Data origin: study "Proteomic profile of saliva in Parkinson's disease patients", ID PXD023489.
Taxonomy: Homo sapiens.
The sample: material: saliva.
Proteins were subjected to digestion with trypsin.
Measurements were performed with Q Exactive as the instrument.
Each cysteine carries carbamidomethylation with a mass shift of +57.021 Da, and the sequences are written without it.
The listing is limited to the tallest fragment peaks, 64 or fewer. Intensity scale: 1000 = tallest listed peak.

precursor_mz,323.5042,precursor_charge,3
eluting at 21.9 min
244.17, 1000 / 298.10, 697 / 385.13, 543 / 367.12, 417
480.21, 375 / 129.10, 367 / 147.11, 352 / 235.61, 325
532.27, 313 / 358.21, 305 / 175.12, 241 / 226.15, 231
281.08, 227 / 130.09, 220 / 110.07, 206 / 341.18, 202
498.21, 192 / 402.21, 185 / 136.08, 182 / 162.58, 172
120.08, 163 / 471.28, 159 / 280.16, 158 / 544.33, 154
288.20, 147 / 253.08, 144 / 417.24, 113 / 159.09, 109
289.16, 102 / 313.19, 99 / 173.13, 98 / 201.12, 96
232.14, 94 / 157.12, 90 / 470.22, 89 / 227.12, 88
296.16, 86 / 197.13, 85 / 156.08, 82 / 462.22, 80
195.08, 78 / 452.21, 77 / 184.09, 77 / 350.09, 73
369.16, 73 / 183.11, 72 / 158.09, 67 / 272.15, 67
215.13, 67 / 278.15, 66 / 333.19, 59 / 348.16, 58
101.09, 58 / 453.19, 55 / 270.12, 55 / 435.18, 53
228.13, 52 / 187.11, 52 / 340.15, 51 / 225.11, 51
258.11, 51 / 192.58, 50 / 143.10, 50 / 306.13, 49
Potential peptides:
1. CHSIINPK - 0.99
PTMs: only the fixed ones | Molecular formula: C41H69N13O12S | Share of listed intensity explained: 46% | Cleavages seen: 6 of 7 | Protein match: Mucin-5B (MUC5B, Q9HC84) | Residues: 635-642 | Taxon: Homo sapiens
What each peak is: 244.17: y2; 298.10: b2; 385.13: b3; 367.12: b3-H2O; 480.21: b4-H2O; 147.11: y1; 358.21: y3; 130.09: y1-NH3; 110.07: Imm-H; 341.18: y3-NH3; 498.21: b4; 201.12: internal-SI; 470.22: a4; 183.11: internal-SI-H2O; 228.13: internal-IN